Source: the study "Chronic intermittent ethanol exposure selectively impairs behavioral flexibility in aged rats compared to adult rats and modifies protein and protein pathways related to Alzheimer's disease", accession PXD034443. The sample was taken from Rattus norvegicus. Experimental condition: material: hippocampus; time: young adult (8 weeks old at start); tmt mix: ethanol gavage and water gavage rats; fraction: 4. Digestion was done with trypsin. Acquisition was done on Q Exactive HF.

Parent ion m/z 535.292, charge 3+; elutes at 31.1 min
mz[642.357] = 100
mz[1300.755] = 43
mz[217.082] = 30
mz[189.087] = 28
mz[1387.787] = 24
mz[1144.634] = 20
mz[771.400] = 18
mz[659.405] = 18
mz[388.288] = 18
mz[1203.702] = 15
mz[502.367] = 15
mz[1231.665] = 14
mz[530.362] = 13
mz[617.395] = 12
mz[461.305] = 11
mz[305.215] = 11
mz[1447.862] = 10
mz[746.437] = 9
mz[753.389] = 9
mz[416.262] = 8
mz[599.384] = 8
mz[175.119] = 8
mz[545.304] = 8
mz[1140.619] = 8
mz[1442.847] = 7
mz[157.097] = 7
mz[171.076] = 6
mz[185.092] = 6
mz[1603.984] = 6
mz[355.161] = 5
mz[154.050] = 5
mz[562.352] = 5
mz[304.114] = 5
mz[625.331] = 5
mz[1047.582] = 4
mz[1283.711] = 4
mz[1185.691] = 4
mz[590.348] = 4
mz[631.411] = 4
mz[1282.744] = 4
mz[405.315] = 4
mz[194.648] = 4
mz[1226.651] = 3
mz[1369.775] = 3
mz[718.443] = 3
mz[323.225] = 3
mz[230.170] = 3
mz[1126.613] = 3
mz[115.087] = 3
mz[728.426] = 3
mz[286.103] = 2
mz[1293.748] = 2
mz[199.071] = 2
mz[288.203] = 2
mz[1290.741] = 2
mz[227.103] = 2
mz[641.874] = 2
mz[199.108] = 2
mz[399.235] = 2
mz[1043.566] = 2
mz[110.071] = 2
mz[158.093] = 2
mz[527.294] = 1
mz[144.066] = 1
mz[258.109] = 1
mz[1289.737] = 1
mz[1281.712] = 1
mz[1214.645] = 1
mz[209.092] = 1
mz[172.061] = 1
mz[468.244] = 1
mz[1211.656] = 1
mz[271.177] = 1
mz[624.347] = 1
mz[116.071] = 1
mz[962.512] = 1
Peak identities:
y(1) +R: 175.12
y(2) +L: 288.20
y(3) +Q: 416.26
y(4) +E: 545.30
y(5) +P: 642.36
y(6) +E: 771.40
y(7) +K[TMTpro]: 1203.70
y(8) +P: 1300.76
y(9) +S: 1387.79
b(2) +SE: 217.08
b(3) +S: 304.11
b(6) +PK[TMTpro]E: 962.51
y(1)-NH3: 158.09
y(2)-NH3: 271.18
y(3)-NH3: 399.24
y(4)-H2O: 527.29
y(5)-H2O: 624.35
y(5)-NH3: 625.33
y(6)-H2O: 753.39
y(7)-H2O: 1185.69
y(8)-H2O: 1282.74
y(8)-H2O^2: 641.87
y(9)-H2O: 1369.78
b(2)-H2O: 199.07
b(3)-H2O: 286.10
a(2): 189.09
SP-CO internal: 157.10
SP internal: 185.09
EP-CO internal: 199.11
EP-H2O internal: 209.09
EP internal: 227.10
EQ internal: 258.11
PEQ internal: 355.16
PEQL internal: 468.24
PK[TMTpro]-CO internal: 502.37
PK[TMTpro] internal: 530.36
K[TMTpro]E internal: 562.35
SPK[TMTpro]-H2O internal: 599.38
SPK[TMTpro] internal: 617.40
PK[TMTpro]E internal: 659.41
ESPK[TMTpro] internal: 746.44
whole tag: 305.22
Interpretation: SESPK[TMTpro]EPEQLR, high, 99%
Modifications: a TMTpro tag on K5; Elemental formula: C62[13C]7H115N17[15N]2O24; Theoretical neutral mass: 1602.8538 Da; Source protein: Heterogeneous nuclear ribonucleoprotein A1 (Hnrnpa1, P04256); Location: 4-14; Precursor neutral mass: 1602.854 Da